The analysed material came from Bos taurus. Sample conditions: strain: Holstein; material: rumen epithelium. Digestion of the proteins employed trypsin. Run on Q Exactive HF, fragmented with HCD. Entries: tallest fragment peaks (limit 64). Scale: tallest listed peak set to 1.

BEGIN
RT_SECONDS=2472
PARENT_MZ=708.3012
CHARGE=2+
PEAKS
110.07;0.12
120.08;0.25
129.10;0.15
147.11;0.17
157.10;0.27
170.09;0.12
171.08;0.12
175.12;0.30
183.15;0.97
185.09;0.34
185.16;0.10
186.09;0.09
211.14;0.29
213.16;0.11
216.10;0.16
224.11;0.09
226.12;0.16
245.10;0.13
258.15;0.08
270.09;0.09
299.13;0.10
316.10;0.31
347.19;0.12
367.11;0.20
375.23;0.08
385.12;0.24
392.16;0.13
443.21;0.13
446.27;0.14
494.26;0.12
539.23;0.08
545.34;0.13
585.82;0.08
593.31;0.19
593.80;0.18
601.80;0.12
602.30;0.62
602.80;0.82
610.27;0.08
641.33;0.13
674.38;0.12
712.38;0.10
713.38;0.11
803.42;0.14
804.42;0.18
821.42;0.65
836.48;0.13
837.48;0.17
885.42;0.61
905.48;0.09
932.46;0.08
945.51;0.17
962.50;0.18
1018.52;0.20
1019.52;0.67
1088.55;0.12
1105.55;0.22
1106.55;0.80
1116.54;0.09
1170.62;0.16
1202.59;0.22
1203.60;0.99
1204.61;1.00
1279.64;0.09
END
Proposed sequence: C[Pyro-carbamidomethyl]ATSQPM[Oxidation]FFAEK, probability 30%; alternatively C[Pyro-carbamidomethyl]ATSQP[Oxidation]MFFAEK, probability 10%
Observed mass: 1414.588 Da
Explained peaks under the best match: 147.11 (y1), 347.19 (y3), 494.26 (y4), 641.33 (y5), 885.42 (y7), 443.21 (y7^2), 316.10 (b3), 129.10 (y1-H2O), 258.15 (y2-H2O), 821.42 (y7-CH4SO), 385.12 (b4-H2O), 120.08 (immonium F)